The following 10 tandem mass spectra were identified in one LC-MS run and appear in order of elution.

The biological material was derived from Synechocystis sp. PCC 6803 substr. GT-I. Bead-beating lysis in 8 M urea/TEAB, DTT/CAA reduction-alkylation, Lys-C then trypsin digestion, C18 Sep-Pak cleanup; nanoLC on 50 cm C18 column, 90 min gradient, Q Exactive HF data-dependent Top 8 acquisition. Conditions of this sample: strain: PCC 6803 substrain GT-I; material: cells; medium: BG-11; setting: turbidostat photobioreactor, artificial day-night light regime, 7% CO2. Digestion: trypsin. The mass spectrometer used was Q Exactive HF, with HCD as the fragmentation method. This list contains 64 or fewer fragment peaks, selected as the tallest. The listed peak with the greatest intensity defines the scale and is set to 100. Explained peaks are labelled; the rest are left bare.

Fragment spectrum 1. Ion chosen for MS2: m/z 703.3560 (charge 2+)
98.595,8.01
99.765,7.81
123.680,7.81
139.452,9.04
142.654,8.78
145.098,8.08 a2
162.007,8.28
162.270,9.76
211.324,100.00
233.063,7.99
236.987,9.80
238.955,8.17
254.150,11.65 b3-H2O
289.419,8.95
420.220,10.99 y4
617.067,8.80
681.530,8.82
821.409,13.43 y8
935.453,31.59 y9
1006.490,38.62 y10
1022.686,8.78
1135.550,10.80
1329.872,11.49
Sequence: ATVQANQSSVSASR
Match confidence: 90%
Error: +1.2 ppm; Measured neutral mass: 1404.697 Da; Order not shown by the fragments: A1-Q4, Q7-V10, S11-R14

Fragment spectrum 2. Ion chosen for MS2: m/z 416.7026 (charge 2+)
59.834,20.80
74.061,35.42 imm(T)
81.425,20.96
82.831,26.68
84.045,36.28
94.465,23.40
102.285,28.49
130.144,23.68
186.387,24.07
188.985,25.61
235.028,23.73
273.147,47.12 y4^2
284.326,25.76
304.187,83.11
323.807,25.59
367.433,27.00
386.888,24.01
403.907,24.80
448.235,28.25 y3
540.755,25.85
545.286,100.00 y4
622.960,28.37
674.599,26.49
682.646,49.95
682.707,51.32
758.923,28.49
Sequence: ADTPLC[+57.0215]R
Match confidence: 85%
Error: -0.3 ppm; Measured neutral mass: 831.391 Da; Order not shown by the fragments: A1-T3, L5-R7

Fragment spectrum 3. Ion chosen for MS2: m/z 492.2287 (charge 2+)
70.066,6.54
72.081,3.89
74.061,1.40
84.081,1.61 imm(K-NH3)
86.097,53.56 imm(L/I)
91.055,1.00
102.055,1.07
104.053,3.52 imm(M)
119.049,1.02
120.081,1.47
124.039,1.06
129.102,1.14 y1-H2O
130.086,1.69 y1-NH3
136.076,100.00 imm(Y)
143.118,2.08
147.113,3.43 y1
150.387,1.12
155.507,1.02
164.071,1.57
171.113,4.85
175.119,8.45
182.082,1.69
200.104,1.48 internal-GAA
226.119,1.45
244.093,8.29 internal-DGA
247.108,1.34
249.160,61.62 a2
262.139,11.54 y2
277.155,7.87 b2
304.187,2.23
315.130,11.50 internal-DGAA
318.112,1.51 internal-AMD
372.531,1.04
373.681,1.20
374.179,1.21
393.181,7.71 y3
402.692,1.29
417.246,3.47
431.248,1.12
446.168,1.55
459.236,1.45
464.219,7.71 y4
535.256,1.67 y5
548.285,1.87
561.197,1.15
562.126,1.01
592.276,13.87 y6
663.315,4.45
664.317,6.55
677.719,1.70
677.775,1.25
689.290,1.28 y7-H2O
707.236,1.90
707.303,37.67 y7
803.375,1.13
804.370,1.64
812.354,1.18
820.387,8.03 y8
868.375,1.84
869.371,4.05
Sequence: YLDGAAMDK
Match confidence: 99%
Error: -0.1 ppm; Measured neutral mass: 982.443 Da; Order not shown by the fragments: none

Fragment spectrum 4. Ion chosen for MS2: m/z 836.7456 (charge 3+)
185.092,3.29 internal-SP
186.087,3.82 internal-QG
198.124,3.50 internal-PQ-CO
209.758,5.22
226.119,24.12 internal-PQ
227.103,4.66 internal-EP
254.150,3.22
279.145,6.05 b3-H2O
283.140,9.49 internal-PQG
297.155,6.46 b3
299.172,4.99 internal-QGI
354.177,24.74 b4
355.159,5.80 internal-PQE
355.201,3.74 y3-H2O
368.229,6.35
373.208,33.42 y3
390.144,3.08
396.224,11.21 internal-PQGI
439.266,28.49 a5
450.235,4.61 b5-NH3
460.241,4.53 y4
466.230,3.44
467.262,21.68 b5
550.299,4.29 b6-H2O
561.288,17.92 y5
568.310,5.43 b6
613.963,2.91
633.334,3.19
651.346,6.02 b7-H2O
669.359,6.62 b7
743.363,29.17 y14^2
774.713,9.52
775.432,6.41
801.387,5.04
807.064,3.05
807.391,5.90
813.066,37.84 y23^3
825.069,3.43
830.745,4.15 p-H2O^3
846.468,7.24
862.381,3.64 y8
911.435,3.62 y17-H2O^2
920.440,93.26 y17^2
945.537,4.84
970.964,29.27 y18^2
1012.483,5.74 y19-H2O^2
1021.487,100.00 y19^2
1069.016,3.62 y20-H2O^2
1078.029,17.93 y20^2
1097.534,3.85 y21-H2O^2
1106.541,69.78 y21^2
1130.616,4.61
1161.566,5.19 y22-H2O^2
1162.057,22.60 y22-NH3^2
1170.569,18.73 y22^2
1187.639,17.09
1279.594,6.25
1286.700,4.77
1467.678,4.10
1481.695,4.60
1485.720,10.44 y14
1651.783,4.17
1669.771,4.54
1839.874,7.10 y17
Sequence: APQGITTPQEPGLRAEGEDTSPEK
Match confidence: 90%
Error: +0.4 ppm; Measured neutral mass: 2507.215 Da; Order not shown by the fragments: P8-E10, P11-E16, G17-D19, P22-K24

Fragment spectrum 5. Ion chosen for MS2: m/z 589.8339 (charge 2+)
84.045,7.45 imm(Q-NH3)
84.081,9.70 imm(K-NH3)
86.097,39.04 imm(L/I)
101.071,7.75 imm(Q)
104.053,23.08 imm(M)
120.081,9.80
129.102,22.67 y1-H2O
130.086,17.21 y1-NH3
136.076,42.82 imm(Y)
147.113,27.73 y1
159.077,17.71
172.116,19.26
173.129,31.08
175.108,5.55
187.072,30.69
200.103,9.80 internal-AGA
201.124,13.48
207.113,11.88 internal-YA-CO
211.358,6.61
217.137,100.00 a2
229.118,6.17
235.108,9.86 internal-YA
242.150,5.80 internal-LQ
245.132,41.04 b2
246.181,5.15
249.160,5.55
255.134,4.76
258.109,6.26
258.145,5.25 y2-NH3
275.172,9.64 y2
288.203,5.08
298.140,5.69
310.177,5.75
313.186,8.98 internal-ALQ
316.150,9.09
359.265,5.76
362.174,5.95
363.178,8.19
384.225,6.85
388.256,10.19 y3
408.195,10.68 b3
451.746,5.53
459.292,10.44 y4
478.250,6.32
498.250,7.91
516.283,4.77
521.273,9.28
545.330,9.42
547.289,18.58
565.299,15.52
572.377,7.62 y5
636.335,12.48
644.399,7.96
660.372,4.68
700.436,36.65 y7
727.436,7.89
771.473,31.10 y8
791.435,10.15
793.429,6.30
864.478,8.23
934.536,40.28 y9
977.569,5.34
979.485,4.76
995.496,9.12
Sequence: MLYAGALALQK
Match confidence: 99%
Error: +0.3 ppm; Measured neutral mass: 1177.653 Da; Order not shown by the fragments: M1-L2, G5-A6
Probably mixed in: DAAQM[+15.9949]VADLVK/2 at m/z 588.80, with 187.072 (b2), 246.181 (y2), 258.109 (b3), 359.265 (y3), 545.330 (y5), 644.399 (y6), 791.435 (y7)

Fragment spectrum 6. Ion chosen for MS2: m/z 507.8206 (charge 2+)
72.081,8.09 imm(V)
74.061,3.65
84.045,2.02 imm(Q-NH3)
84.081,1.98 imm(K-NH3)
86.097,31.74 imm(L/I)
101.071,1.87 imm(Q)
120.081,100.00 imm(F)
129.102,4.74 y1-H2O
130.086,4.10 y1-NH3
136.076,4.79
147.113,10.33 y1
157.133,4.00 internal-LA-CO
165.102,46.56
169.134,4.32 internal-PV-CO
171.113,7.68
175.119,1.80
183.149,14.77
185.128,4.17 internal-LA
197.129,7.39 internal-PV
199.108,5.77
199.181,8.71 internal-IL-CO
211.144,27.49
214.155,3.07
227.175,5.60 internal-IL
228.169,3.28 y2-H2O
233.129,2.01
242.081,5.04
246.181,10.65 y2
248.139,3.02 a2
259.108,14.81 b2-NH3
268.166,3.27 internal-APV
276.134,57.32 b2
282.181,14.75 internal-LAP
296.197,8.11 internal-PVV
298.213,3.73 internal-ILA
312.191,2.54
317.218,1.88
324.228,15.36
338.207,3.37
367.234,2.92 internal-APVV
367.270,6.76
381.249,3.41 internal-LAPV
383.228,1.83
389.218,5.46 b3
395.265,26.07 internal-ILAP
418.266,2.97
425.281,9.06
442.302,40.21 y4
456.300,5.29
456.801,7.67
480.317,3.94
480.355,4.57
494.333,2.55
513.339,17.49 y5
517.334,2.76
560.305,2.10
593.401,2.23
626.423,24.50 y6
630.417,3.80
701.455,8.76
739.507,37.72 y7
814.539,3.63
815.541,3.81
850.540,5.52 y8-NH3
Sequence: FQILAPVVK
Match confidence: 99%
Error: -0.7 ppm; Measured neutral mass: 1013.627 Da; Order not shown by the fragments: F1-Q2, P6-V7
Probably mixed in: TPLALVTGLK/2 at m/z 506.82, with 199.108 (b2), 312.191 (b3), 317.218 (y3), 383.228 (b4), 418.266 (y4), 517.334 (y5), 630.417 (y6), 701.455 (y7), 814.539 (y8)

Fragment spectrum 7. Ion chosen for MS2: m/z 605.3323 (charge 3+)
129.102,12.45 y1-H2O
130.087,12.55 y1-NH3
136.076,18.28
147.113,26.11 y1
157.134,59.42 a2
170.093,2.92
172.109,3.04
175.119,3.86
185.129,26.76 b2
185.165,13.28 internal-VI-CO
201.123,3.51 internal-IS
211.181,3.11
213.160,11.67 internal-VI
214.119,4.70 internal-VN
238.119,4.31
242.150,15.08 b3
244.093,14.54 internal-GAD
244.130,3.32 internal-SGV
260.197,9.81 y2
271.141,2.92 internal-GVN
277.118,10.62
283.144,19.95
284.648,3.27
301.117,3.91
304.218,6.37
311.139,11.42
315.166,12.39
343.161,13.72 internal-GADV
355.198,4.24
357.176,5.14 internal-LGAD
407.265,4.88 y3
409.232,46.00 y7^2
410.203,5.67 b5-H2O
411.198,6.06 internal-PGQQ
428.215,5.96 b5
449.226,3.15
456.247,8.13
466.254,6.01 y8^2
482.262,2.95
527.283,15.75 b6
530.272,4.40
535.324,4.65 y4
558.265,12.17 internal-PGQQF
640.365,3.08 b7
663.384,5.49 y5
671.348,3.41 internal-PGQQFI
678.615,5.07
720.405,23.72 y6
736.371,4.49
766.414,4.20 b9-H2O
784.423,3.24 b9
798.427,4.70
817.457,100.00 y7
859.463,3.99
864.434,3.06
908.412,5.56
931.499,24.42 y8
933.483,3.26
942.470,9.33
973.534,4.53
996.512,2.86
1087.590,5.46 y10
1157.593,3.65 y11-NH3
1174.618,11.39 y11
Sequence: ALGADVISGVNPGQQFIK
Match confidence: 99%
Error: +0.9 ppm; Measured neutral mass: 1812.975 Da; Order not shown by the fragments: A1-L2, A4-D5

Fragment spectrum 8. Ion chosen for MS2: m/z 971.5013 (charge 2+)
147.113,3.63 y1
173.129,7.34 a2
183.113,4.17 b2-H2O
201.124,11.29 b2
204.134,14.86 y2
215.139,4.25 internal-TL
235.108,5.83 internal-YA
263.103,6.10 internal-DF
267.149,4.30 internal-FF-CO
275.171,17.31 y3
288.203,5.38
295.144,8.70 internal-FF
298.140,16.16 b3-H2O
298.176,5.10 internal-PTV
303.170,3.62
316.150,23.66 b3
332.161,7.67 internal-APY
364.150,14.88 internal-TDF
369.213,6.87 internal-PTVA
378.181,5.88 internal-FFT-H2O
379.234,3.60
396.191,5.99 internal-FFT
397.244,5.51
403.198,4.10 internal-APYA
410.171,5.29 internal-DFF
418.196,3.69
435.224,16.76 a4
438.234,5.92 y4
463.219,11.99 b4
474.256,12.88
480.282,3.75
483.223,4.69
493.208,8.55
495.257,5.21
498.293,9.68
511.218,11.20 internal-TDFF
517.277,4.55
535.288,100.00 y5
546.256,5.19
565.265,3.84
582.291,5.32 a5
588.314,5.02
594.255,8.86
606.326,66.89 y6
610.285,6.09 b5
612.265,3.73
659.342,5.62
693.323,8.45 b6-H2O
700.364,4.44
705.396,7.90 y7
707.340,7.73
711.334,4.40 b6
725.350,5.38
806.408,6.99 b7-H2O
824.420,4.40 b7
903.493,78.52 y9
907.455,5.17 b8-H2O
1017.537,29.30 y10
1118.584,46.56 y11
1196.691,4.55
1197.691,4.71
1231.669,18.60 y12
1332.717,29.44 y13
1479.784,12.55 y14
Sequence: VTDFFTLTNPTVAPYAGK
Match confidence: 99%
Error: -0.2 ppm; Measured neutral mass: 1940.988 Da; Order not shown by the fragments: V1-T2, P10-T11

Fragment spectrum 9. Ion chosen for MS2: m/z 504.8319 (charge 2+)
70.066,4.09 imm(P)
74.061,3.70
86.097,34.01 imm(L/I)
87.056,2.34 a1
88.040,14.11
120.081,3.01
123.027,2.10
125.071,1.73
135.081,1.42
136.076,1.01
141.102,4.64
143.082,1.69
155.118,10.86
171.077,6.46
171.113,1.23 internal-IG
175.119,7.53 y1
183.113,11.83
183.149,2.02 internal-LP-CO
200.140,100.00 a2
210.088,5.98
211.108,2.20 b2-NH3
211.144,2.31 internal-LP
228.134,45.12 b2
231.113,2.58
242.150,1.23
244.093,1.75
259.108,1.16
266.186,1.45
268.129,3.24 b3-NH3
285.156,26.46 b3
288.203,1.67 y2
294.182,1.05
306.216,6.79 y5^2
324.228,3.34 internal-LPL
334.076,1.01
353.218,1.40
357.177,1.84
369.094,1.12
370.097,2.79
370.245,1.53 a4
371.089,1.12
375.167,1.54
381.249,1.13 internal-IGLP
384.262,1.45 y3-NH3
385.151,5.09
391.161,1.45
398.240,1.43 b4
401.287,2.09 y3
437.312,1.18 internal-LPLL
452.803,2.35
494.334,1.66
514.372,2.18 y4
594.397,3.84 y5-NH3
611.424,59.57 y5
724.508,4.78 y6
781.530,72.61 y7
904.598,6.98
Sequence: NIGLPLLLR
Match confidence: 99%
Error: +0.1 ppm; Measured neutral mass: 1007.649 Da; Order not shown by the fragments: N1-I2

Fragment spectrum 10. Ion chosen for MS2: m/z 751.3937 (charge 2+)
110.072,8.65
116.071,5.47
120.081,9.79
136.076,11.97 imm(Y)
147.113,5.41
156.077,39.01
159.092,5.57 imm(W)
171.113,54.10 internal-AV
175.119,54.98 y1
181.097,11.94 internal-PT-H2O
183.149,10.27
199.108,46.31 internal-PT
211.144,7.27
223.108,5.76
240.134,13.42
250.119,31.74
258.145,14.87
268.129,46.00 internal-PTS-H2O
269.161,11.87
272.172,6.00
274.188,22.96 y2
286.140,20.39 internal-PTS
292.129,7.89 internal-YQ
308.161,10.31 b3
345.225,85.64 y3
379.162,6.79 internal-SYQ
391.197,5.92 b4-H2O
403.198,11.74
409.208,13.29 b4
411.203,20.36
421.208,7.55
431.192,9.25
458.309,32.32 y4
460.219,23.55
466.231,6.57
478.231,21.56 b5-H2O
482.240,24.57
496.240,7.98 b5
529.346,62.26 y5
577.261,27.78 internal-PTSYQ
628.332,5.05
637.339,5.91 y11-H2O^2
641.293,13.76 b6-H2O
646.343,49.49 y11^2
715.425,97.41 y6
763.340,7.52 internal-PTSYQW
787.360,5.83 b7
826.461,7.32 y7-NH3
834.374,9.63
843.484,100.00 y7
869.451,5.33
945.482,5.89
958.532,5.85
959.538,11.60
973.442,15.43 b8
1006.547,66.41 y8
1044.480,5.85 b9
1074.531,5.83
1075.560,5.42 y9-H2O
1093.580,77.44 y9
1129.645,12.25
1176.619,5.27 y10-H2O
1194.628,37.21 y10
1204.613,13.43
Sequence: [-17.0265]-QVPTSYQWAIAVR
Match confidence: 99%
Error: +0.2 ppm; Measured neutral mass: 1500.773 Da; Order not shown by the fragments: Q1-V2